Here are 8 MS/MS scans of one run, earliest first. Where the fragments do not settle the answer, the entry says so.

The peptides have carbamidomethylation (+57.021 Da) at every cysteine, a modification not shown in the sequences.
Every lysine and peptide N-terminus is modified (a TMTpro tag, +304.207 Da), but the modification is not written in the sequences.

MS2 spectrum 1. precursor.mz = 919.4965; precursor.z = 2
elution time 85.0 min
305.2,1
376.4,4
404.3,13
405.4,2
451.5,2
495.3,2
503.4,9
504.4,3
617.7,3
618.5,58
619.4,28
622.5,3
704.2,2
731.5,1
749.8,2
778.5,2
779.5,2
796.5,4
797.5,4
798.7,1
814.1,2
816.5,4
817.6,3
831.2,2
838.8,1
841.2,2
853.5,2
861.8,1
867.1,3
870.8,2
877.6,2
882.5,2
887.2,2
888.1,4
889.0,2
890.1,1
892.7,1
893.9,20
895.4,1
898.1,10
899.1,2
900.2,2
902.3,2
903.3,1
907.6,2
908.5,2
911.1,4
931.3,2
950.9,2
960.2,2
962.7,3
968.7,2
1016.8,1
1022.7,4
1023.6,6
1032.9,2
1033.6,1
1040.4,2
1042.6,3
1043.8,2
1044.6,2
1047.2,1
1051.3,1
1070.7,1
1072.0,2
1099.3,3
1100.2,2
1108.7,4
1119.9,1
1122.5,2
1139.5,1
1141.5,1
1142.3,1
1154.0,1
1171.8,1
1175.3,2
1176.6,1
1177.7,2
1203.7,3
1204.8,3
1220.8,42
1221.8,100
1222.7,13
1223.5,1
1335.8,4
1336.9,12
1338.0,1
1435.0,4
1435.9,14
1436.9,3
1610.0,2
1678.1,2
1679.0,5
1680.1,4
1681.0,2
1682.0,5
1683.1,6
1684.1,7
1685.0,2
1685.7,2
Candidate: VVDPTPEQFQAFR
Confidence: 0.90
Mass error: +4.9 ppm
Share of listed intensity explained: 34%
From protein: RAF proto-oncogene serine/threonine-protein kinase (RAF1, P04049)
Stretches of unproven order: P4-T5, P6-E7, Q8-R13
Annotated peaks: a1 = 376.4, b1 = 404.3, b1 iso1 = 405.4, b2 = 503.4, b3 = 618.5, b3 iso1 = 619.4, y6 = 796.5, b5 = 816.5, y8 = 1022.7, b7 = 1042.6, y10-NH3 = 1203.7, y10-NH3 iso1 = 1204.8, y10 = 1220.8, y11 = 1335.8

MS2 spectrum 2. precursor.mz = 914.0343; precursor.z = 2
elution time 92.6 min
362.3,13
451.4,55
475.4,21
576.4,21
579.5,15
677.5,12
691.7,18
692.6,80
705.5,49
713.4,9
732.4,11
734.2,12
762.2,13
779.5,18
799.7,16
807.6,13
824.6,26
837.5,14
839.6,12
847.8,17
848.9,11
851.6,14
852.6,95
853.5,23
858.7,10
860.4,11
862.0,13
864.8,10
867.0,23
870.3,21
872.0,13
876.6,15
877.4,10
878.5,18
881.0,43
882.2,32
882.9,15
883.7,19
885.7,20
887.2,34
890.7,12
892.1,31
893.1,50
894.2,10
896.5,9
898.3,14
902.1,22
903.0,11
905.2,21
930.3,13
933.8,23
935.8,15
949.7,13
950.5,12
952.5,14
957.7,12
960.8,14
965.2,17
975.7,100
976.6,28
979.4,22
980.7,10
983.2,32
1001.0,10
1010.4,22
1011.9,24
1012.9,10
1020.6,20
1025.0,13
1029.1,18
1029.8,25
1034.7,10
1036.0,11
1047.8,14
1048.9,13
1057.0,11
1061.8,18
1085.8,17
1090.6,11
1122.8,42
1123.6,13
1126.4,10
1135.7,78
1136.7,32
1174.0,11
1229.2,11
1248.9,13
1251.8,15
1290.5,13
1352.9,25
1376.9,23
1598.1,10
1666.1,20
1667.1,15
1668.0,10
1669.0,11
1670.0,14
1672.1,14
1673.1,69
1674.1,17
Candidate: GLTEFPADLQK
Confidence: 0.99
Mass error: +5.8 ppm
Share of listed intensity explained: 39%
From protein: Leucine-rich repeat-containing protein 57 (LRRC57, Q8N9N7)
Stretches of unproven order: none
Annotated peaks: b1 = 362.3, y1 = 451.4, b2 = 475.4, b3 = 576.4, y2 = 579.5, y3 = 692.6, b4 = 705.5, y4 = 807.6, a5 = 824.6, b5 = 852.6, b5 iso1 = 853.5, p-H2O^2 = 905.2, b6 = 949.7, y6-H2O = 957.7, y6 = 975.7, y6 iso1 = 976.6, y7 = 1122.8, y7 iso1 = 1123.6, b8 = 1135.7, b8 iso1 = 1136.7, b9 = 1248.9, y8 = 1251.8, y9 = 1352.9, b10 = 1376.9

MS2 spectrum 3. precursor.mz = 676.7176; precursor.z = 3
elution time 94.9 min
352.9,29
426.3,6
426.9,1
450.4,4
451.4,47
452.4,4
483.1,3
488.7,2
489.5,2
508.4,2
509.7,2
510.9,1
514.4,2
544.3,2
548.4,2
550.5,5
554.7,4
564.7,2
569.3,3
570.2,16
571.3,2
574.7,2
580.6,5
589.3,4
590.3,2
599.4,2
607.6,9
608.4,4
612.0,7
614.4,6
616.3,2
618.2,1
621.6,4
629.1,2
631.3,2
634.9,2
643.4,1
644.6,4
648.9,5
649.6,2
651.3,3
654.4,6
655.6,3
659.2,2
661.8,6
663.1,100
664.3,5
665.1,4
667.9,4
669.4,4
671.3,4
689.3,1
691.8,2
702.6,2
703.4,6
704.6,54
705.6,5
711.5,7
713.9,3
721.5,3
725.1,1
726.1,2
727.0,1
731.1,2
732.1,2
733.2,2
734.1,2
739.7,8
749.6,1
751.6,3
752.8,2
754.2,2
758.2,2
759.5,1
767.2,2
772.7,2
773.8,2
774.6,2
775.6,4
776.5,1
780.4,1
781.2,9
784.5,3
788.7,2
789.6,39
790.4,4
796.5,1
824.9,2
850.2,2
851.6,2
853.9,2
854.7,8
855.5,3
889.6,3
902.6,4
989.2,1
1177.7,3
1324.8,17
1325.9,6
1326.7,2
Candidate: ELNLDSSNFPGVK
Confidence: 0.99
Mass error: +6.2 ppm
Share of listed intensity explained: 59%
From protein: Adenomatous polyposis coli protein (APC, P25054)
Stretches of unproven order: E1-L4, S6-N8
Annotated peaks: y4^2 = 352.9, y1 = 451.4, y1 iso1 = 452.4, y2 = 550.5, y8^2 = 570.2, y3 = 607.6, b9^2 = 663.1, y4 = 704.6, y4 iso1 = 705.6, b10^2 = 711.5, b4 = 774.6, b12^2 = 789.6, y5 = 851.6, b5 = 889.6, b8 = 1177.7, b9 = 1324.8, b9 iso1 = 1325.9

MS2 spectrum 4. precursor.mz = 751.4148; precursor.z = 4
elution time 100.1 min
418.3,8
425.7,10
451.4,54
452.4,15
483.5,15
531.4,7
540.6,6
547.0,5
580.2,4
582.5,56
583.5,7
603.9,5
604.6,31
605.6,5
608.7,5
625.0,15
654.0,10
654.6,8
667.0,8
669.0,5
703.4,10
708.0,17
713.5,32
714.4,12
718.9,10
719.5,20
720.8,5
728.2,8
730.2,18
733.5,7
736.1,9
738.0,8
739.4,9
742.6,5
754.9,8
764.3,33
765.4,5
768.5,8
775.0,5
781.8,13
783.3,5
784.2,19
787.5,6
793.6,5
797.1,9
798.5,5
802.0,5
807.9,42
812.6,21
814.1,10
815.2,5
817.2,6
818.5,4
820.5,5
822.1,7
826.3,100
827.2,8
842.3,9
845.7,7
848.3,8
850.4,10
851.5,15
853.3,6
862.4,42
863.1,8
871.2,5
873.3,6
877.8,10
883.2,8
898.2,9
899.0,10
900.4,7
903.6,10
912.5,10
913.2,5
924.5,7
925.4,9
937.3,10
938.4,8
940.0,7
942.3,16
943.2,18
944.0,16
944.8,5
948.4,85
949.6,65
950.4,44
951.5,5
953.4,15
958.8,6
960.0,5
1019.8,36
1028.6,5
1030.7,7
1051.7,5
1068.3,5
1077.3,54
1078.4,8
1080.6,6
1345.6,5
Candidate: IIEKDVMEGVTVDDHMMK
Confidence: 0.99
Mass error: +6.4 ppm
Share of listed intensity explained: 37%
From protein: DBIRD complex subunit ZNF326 (ZNF326, Q5BKZ1)
Stretches of unproven order: E3-D5, M7-E8
Annotated peaks: b1 = 418.3, y1 = 451.4, y1 iso1 = 452.4, y5^2 = 483.5, b2 = 531.4, y2 = 582.5, y2 iso1 = 583.5, b5^2 = 604.6, b6^2 = 654.0, y3 = 713.5, y3 iso1 = 714.4, y10^2 = 718.9, b15^3 = 764.3, b16^3 = 807.9, b9^2 = 812.6, y4 = 850.4, b10^2 = 862.4, b11-H2O^2 = 903.6, b11^2 = 912.5, b13^2 = 1019.8, b14^2 = 1077.3, y6 = 1080.6

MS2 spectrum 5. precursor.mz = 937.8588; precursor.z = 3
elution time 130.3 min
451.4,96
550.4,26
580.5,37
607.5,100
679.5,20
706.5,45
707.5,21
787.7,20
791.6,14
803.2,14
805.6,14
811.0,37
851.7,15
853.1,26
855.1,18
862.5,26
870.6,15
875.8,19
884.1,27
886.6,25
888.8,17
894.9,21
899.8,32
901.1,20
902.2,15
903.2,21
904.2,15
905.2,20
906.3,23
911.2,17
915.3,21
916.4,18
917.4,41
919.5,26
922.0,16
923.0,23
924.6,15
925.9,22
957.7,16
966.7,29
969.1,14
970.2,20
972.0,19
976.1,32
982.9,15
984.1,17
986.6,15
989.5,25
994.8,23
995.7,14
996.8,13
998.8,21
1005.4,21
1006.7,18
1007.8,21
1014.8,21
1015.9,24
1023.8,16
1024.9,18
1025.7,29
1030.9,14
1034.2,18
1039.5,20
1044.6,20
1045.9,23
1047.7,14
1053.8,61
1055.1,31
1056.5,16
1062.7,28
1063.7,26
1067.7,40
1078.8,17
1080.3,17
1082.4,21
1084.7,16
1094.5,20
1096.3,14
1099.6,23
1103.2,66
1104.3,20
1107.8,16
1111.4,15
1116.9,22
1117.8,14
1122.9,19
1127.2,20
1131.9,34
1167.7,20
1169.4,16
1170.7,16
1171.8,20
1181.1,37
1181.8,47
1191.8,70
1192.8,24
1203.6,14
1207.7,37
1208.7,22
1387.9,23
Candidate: VIMGEEVEPVGLM(+15.99)TGSGVVGVK
Confidence: 0.50
Runners-up: VIM(+15.99)GEEVEPVGLMTGSGVVGVK (0.45)
From protein: Multifunctional protein CAD (CAD, P27708)
Annotated peaks under the best match: y1 = 451.4, y2 = 550.4, y3 = 607.5, y4 = 706.5, y4 iso1 = 707.5, y5 = 805.6, y14^2 = 811.0, b13^2 = 853.1, y6 = 862.5, y15^2 = 875.8, y17^2 or y8-NH3 = 989.5, b7-H2O or b18-H2O^2 = 1044.6, b18^2 = 1053.8, b7 = 1062.7, b19^2 = 1103.2, y9 = 1107.8, b20^2 = 1131.9, b21^2 = 1181.1, b8 = 1191.8, b8 iso1 = 1192.8, b10 = 1387.9

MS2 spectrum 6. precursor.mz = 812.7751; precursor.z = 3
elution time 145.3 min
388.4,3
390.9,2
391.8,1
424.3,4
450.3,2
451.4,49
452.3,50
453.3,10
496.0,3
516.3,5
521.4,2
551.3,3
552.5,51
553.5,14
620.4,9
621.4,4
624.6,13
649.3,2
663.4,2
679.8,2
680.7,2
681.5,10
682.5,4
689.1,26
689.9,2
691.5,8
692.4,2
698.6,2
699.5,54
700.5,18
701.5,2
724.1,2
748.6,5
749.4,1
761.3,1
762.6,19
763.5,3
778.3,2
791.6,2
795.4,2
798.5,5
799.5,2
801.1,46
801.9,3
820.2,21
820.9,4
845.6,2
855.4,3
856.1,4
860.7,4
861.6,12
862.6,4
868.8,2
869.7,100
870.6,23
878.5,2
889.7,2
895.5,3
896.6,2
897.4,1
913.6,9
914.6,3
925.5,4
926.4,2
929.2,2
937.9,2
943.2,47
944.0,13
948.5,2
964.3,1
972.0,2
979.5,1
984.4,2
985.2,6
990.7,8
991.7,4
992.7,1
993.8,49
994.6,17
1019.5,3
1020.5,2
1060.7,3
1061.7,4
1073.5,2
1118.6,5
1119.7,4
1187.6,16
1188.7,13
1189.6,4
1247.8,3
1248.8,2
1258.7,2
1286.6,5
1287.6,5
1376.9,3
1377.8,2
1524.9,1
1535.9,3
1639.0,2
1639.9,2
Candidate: FPAAGLEQEEFDVFTK
Confidence: 0.99
Mass error: +6.8 ppm
Share of listed intensity explained: 71%
From protein: BMP-2-inducible protein kinase (BMP2K, Q9NSY1)
Stretches of unproven order: P2-A3
Annotated peaks: a1 = 424.3, y1 = 451.4, b1 = 452.3, b1 iso1 = 453.3, a2 = 521.4, y2 = 552.5, y2 iso1 = 553.5, b3 = 620.4, b3 iso1 = 621.4, b9^2 = 624.6, y3-H2O = 681.5, b10^2 = 689.1, b4 = 691.5, b4 iso1 = 692.4, y3 = 699.5, y3 iso1 = 700.5, b5 = 748.6, b5 iso1 = 749.4, b11^2 = 762.6, y4 = 798.5, y4 iso1 = 799.5, b12^2 = 820.2, b6 = 861.6, b6 iso1 = 862.6, b13^2 = 869.7, y5-H2O = 895.5, y5 = 913.6, y5 iso1 = 914.6, b14^2 = 943.2, b7 = 990.7, b7 iso1 = 991.7, b15^2 = 993.8, y6 = 1060.7, b8 = 1118.6, b8 iso1 = 1119.7, b9 = 1247.8, b9 iso1 = 1248.8, b10 = 1376.9, b10 iso1 = 1377.8

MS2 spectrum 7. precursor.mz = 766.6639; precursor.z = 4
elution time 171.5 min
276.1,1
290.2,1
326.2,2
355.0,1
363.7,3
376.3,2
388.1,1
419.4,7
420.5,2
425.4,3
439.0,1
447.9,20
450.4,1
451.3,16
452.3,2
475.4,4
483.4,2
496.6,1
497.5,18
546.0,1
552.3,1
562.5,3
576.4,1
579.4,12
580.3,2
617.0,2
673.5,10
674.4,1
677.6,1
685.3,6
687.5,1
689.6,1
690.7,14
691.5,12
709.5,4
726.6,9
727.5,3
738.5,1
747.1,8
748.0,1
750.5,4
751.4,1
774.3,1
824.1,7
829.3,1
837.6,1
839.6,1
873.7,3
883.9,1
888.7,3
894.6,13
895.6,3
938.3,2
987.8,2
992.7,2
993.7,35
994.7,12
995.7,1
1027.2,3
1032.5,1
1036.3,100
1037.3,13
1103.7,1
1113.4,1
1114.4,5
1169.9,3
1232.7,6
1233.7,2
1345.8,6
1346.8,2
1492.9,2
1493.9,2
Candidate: AVTNFGVPVEVFDSEEAEIFQK
Confidence: 0.99
Mass error: +5.5 ppm
Share of listed intensity explained: 70%
From protein: Bromodomain-containing protein 7 (BRD7, Q9NPI1)
Stretches of unproven order: A1-V2, T3-F5, P8-V9, D13-I19
Annotated peaks: b5^2 = 419.4, b6^2 = 447.9, y1 = 451.3, y1 iso1 = 452.3, b2 = 475.4, b7^2 = 497.5, y2-NH3 = 562.5, y2 = 579.4, y2 iso1 = 580.3, b4-NH3 = 673.5, b4-NH3 iso1 = 674.4, y3 = 726.6, y3 iso1 = 727.5, y10^2 = 750.5, y11^2 = 824.1, y12^2 = 873.7, b6 = 894.6, b6 iso1 = 895.6, y13^2 = 938.3, b7 = 993.7, b7 iso1 = 994.7, y15-H2O^2 = 1027.2, y15^2 = 1036.3, y17^2 = 1114.4, b19^2 = 1169.9

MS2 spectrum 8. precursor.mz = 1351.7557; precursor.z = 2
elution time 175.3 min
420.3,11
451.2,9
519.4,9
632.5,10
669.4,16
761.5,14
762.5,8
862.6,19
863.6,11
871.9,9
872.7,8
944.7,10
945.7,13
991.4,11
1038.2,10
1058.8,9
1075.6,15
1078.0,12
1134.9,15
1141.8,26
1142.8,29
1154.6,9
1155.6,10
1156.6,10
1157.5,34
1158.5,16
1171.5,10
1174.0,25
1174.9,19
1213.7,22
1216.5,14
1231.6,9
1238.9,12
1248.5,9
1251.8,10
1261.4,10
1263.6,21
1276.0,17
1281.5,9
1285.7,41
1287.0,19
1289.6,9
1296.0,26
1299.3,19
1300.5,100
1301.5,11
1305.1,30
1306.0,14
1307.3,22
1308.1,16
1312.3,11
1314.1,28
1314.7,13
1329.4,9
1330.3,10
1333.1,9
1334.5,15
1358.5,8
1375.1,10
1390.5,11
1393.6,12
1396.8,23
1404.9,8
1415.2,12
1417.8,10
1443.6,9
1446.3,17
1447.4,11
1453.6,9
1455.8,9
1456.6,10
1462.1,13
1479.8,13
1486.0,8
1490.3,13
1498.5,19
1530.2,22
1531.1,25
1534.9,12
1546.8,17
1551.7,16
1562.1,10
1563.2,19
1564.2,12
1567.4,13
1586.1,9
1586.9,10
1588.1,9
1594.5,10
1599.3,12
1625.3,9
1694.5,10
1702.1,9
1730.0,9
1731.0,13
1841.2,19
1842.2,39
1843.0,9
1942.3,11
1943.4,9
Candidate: DVLETPVDLAGFPVLLSDTAGLR
Confidence: 0.90
Mass error: +3.9 ppm
Share of listed intensity explained: 17%
From protein: 5-taurinomethyluridine-[tRNA] synthase subunit GTPB3, mitochondrial (GTPBP3, Q969Y2)
Stretches of unproven order: L3-E4, P6-V7, A10-G11, P13-V14, L15-R23
Annotated peaks: b1 = 420.3, b2 = 519.4, y6 or b3 = 632.5, b4 = 761.5, b4 iso1 = 762.5, b5 = 862.6, b5 iso1 = 863.6, y9 = 945.7, b7 = 1058.8, y11 = 1141.8, b9 = 1287.0, b11 = 1415.2, y15 = 1530.2, y15 iso1 = 1531.1, b12 = 1562.1, y18 = 1841.2, y19 = 1942.3, y19 iso1 = 1943.4

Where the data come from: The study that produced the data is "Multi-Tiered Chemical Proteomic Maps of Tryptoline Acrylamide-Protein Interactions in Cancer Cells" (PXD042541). In terms of species, the sample is from Homo sapiens. Experimental condition: strain: Ramos; material: cells. Proteins were digested with trypsin. Fragmentation used: CID. Fragment tolerance: 0.5 m/z.